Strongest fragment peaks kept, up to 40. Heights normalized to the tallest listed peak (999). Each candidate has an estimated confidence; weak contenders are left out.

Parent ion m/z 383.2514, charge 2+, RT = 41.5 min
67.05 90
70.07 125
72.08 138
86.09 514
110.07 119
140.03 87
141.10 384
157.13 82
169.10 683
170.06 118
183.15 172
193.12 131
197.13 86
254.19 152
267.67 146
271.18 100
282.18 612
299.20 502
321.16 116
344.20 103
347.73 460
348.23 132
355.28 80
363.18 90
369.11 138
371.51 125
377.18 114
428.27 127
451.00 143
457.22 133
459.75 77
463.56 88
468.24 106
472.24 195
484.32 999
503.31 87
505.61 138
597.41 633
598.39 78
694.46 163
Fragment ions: 70.07 -> imm P, 72.08 -> imm V, 86.09 -> imm L/I, 141.10 -> a2, 169.10 -> b2, 197.13 -> internal-PV, 254.19 -> a3, 271.18 -> y2-NH3, 282.18 -> b3, 299.20 -> y5^2+, 347.73 -> y6^2+, 484.32 -> y4, 597.41 -> y5, 694.46 -> y6
Candidate peptides: {"APLPVIR": 0.35, "PALPVLR": 0.30, "other": 0.35}
More than one peptide fits the precursor and some of the fragments.

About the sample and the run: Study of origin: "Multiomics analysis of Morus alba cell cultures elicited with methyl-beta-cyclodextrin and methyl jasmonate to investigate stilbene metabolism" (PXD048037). The sample derives from Morus alba. Experimental condition: material: suspension culture cells; extract: total protein, phenol extraction, tryptic digest. Peptides were generated by digestion with trypsin. Fragmentation: CID; instrument: 6550 iFunnel Q-TOF LC/MS.